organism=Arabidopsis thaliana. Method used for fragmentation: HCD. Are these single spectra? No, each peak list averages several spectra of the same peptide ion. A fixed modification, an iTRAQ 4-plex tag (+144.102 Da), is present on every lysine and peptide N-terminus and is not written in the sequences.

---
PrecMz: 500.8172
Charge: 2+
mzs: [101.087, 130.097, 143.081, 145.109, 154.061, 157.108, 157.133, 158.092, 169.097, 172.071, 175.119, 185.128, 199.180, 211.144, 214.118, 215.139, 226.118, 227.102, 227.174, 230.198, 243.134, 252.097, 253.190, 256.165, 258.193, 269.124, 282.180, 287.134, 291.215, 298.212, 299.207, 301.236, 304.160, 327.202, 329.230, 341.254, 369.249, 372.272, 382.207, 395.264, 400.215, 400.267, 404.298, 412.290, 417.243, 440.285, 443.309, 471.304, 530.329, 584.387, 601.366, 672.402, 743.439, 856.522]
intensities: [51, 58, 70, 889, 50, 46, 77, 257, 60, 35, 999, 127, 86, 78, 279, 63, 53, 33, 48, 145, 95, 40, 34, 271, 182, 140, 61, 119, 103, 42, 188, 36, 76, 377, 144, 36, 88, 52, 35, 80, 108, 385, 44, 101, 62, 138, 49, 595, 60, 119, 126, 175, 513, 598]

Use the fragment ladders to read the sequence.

Given a precursor m/z of 500.8172 and a charge of 2+, the neutral mass equals 999.620 Da.

y series read C-terminus first; origin at water plus a proton (19.018):
y1 175.119: +156.101 = R
y2 304.160: +129.041 = E
y3 417.243: +113.083 = L/I
y4 530.329: +113.086 = L/I
y5 601.366: +71.037 = A
y6 672.402: +71.036 = A
y7 743.439: +71.037 = A
Step from the final y ion to the whole peptide (MH+): 257.19 = L/I with the terminal +144.10

The b series is read from the N-terminus and starts from a proton (1.007):
b1 258.193: +257.186 = L/I with the terminal +144.10
b2 329.230: +71.037 = A
b3 400.267: +71.037 = A
b4 471.304: +71.037 = A
b5 584.387: +113.083 = L/I
Last b ion to MH+ minus water: 398.23 = a stretch that the mass alone does not identify

This spectrum was matched to LAAALIER, which has a computed mass of 999.620 Da. Telling L from I takes more than these masses.

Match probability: 0.99
Peak identities: 175.119 -> y1; 145.109 -> cleaved tag; 471.304 -> b4; 743.439 -> y7; 400.267 -> b3; 327.202 -> int(AAAL); 214.118 -> int(AAA); 256.165 -> int(AAL); 158.092 -> y1-NH3; 258.193 -> b1; 672.402 -> y6; 230.198 -> a1; 329.230 -> b2; 185.128 -> int(AL); 601.366 -> y5; 287.134 -> y2-NH3; 584.387 -> b5; 400.215 -> y3-NH3; 243.134 -> int(IE); 369.249 -> int(AALI); 199.180 -> int(LI-CO); 157.133 -> int(AL-CO); 304.160 -> y2; 143.081 -> int(AA); 215.139 -> int(IE-CO); 417.243 -> y3; 530.329 -> y4; 372.272 -> a3; 443.309 -> a4; 227.174 -> int(LI); 157.108 -> y1-H2O; 298.212 -> int(ALI); 301.236 -> a2